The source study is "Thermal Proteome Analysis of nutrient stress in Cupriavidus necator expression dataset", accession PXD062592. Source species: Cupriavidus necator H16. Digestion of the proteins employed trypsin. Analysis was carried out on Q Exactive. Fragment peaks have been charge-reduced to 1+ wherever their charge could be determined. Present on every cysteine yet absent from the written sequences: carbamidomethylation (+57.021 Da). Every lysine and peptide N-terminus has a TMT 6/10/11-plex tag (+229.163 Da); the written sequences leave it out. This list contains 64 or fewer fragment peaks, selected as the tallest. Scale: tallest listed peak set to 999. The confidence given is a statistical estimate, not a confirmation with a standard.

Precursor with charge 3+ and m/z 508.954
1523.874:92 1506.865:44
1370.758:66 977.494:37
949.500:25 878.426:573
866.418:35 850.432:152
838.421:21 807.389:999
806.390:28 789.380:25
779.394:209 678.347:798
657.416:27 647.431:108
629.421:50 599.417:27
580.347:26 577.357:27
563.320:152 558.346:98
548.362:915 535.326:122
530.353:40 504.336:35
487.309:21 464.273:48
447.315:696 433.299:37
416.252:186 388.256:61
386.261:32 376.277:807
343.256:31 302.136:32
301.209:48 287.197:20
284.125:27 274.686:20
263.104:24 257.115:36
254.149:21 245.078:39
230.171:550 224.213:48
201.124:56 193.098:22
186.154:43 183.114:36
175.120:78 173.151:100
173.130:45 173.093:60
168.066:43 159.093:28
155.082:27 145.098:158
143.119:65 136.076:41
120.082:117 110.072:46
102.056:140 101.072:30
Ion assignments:
ion	m/z
imm(E)	102.06
imm(F)	120.08
int. TA-CO	145.10
int. TA-H2O	155.08
imm(W)	159.09
int. TA	173.09
int. VT-CO	173.13
int. VT-H2O	183.11
int. VT	201.12
tag ion	230.17
int. DE	245.08
int. FD	263.10
y3^2	274.69
y1	376.28
a1	388.26
b1	416.25
y2	447.32
y3-H2O	530.35
a2	535.33
y3	548.36
b2	563.32
y4-H2O	629.42
y4	647.43
b3	678.35
a4	779.39
b4-H2O	789.38
b4	807.39
a5	850.43
b5	878.43
a6	949.50
b6	977.49
Candidate: WFDEAVTAK
Posterior probability: 99%
Close rivals: none in contention
Cleavages seen: 8 of 8
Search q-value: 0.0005
Protein: Pyridoxine/pyridoxamine 5'-phosphate oxidase (pdxH, Q0K7Z0)
Order not fixed by the main ion series: none